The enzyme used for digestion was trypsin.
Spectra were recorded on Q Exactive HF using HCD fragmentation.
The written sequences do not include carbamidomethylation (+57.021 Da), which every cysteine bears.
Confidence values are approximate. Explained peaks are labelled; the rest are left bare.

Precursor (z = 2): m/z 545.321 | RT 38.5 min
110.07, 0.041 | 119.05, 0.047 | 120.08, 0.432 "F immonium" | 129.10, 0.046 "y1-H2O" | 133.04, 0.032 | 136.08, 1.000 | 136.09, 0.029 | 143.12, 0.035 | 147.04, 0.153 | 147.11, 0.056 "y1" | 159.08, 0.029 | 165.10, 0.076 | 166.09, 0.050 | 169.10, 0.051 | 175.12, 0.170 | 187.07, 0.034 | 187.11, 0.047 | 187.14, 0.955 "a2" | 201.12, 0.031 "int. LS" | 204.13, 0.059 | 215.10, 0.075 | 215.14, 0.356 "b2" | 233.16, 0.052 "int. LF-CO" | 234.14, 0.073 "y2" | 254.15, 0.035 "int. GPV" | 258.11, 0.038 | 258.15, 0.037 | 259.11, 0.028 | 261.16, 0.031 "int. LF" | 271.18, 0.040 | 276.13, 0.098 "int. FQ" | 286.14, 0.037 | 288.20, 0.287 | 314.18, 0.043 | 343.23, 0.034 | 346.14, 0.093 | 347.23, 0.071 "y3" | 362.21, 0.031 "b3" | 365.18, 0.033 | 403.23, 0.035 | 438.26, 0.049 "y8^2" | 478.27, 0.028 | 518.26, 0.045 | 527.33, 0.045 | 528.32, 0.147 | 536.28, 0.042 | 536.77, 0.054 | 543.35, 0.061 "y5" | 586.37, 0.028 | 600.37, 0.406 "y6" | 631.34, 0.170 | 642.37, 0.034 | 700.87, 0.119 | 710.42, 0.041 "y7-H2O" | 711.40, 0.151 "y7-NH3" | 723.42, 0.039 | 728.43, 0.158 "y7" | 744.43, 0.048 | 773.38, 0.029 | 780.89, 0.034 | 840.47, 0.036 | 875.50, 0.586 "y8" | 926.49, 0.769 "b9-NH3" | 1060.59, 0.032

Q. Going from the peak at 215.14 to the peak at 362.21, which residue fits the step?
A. Measured gap 147.07 versus residue mass 147.07: a match to phenylalanine (F).

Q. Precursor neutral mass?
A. First m/z − 1.00728, then × 2: 1088.627 Da.

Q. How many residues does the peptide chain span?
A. Residues: 10.

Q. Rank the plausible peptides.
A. TLFQGPVLSK
Match confidence: 99%
Another precursor seems to contribute: VDAAFLCPNEHTVHIIQGR (4+, m/z 545.03): y1 at 175.12 | b2 at 215.10 | b3 at 286.14 | y5 at 586.37 | y6 at 723.42 | y9 at 1060.59